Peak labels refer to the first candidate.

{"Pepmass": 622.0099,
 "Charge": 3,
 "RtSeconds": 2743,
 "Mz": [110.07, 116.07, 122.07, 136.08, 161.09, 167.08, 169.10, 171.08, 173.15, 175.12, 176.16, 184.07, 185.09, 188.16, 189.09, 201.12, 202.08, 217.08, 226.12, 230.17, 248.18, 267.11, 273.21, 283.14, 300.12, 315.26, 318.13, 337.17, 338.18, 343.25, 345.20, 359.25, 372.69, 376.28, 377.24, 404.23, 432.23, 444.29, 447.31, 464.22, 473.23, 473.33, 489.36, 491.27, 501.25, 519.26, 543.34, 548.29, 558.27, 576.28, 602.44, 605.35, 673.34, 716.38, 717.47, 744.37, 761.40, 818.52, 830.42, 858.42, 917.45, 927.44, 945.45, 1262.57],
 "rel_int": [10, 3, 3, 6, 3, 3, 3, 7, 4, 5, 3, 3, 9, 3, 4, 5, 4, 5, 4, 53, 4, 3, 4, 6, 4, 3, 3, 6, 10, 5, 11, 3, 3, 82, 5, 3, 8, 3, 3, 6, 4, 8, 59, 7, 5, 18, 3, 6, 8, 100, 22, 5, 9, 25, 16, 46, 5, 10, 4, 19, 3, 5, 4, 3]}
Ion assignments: y1 = 376.28 | y2 = 489.36 | y3 = 602.44 | y4 = 717.47 | y5 = 818.52 | b1 = 345.20 | b2 = 432.23 | b3 = 519.26 | b4 = 576.28 | b5 = 673.34 | b6 = 744.37 | b7 = 858.42 | b8 = 945.45 | b11 = 1262.57 | y1-NH3 = 359.25 | b3-H2O = 501.25 | b4-H2O = 558.27 | b8-H2O = 927.44 | a2 = 404.23 | a3 = 491.27 | a4 = 548.29 | a6 = 716.38 | a7 = 830.42 | a8 = 917.45 | int(ST-CO) = 161.09 | int(PA) = 169.10 | int(ST-H2O) = 171.08 | int(NS-H2O) = 184.07 | int(ST) = 189.09 | int(NS) = 202.08 | int(TD) = 217.08 | int(GPA) = 226.12 | int(PAN) = 283.14 | int(TTD-H2O) = 300.12 | int(TTD) = 318.13 | tag ion = 230.17
Peptide candidates: {"(+229.16)-DSSGPANSTTDLLK(+229.16)": "99%"}
Modifications: a TMT 6/10/11-plex tag on the N-terminus and a TMT 6/10/11-plex tag on K14
Precursor error: +4.7 ppm
Bonds covered: 13 of 13
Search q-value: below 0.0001
Source protein: Tensin-1 (Tns1, E9Q0S6)
Location: 1734-1747
Observed mass: 1863.008 Da
Residues whose order the peaks leave open: none

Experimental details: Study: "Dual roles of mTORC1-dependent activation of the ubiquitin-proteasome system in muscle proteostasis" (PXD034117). Sample: Mus musculus. The peptides result from digestion with trypsin. The instrument in this experiment was Q Exactive HF.